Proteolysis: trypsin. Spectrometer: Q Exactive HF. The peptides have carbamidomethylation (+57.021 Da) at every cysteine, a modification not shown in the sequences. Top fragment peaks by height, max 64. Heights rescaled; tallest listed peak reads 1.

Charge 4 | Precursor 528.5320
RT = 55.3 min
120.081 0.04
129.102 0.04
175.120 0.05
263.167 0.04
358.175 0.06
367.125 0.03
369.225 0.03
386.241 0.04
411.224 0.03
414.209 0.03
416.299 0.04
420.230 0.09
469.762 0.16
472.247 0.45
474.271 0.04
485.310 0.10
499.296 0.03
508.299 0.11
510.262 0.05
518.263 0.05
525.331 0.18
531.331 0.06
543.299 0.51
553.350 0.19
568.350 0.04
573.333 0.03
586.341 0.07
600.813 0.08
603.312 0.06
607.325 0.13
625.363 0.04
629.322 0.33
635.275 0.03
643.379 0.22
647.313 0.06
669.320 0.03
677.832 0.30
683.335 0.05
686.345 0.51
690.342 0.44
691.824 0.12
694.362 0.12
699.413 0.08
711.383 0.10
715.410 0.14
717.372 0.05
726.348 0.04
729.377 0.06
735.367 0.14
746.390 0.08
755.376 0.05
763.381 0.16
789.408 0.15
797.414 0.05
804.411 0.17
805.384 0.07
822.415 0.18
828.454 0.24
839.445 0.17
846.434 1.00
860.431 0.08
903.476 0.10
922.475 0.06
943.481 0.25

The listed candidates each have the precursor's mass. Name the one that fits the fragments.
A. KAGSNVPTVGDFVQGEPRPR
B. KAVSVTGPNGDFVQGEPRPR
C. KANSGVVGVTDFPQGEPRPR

(B)
Matched b and y ions stand at 11 for A, 16 for B and 7 for C.

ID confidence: 0.99
Ions assigned: y_1 = 175.120 | y_4 = 525.331 | y_4++ = 263.167 | y_6 = 711.383 | y_7 = 839.445 | y_7++ = 420.230 | y_8++ = 469.762 | y_9++ = 543.299 | y_10++ = 600.813 | y_11++ = 629.322 | y_12++ = 686.345 | y_14++ = 763.381 | b_4 = 386.241 | b_5 = 485.310 | b_7 = 643.379 | b_15++ = 729.377 | y_4-NH3 = 508.299 | y_6-NH3 = 694.362 | y_7-NH3 = 822.415 | y_7-H2O++ = 411.224 | y_12-NH3++ = 677.832 | y_13-NH3++ = 726.348 | y_15-NH3++ = 805.384 | b_6-H2O = 568.350 | b_7-H2O = 625.363 | immonium F = 120.081